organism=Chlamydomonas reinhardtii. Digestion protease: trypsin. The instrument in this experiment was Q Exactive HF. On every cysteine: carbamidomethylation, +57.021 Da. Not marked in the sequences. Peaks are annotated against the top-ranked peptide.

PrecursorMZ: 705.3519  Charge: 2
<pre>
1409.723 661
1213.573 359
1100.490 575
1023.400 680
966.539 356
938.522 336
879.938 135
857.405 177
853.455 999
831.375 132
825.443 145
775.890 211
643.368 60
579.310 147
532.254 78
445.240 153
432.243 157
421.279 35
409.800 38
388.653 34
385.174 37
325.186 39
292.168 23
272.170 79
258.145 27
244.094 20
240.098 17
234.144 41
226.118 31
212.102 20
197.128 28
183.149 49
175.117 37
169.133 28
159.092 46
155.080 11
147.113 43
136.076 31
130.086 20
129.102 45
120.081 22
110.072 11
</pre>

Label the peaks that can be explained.
147.113 y1 +K, 234.144 y2 +S, 432.243 y4 +PT, 579.310 y5 +F, 857.405 y7 +YD, 1100.490 y9 +NE, 1213.573 y10 +L, 197.128 b2 +VP, 831.375 b7, 129.102 y1-H2O, 130.086 y1-NH3, 169.133 a2, 325.186 PLN internal, 120.081 F immonium, 136.076 Y immonium

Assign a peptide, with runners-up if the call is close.
VPLNEYDFPTSK
How sure: very strong

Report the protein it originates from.
ATP-dependent RNA helicase (CHLRE_07g314900v5, A0A2K3DIM4), residues 601 to 612.

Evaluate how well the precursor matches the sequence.
Computed m/z 705.3510, giving +1.3 ppm error.

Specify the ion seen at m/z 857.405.
The peak at m/z 857.405 is y7: the last 7 residues (YDFPTSK), charge 1+.

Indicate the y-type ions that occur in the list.
y1, y2, y4, y5, y7, y9 and y10.